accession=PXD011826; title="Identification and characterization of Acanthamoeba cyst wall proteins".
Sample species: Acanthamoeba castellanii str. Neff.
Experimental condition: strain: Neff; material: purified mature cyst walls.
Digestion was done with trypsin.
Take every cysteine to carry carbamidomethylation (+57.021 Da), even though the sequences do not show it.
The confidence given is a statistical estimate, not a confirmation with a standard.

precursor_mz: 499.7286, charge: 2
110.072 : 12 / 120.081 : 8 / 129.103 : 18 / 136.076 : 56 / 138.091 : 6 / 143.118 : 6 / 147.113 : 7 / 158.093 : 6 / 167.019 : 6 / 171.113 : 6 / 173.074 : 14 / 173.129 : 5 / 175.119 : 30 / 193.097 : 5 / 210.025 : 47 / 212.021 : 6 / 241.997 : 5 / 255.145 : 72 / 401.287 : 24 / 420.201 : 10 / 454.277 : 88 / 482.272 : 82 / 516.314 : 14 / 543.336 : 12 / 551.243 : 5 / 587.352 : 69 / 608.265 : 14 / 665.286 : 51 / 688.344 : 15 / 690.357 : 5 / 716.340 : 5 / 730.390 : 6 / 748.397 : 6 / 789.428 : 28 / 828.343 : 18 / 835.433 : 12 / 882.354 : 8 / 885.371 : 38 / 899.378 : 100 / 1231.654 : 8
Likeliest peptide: LGYGGMGMGR
Assignment confidence: good
Modifications: none
Elemental formula: C41H67N13O12S2
Calculated mass: 997.4474 Da
Mass error: -4.7 ppm
Intensity explained: 26%
Protein: Hsp20/alpha crystallin superfamily protein (ACA1_209250, L8GZP5)
Position in protein: 159-168
Measured neutral mass: 997.443 Da
Cleavage: one end was not made by the enzyme
Order taken from the database: G7-G9
Peak assignments:
ion	m/z
immonium Y	136.076
a2	143.118
y1-17	158.093
b2	171.113
y1	175.119
y4	420.201
y5	551.243
y6	608.265
y7	665.286
y8	828.343
y9	885.371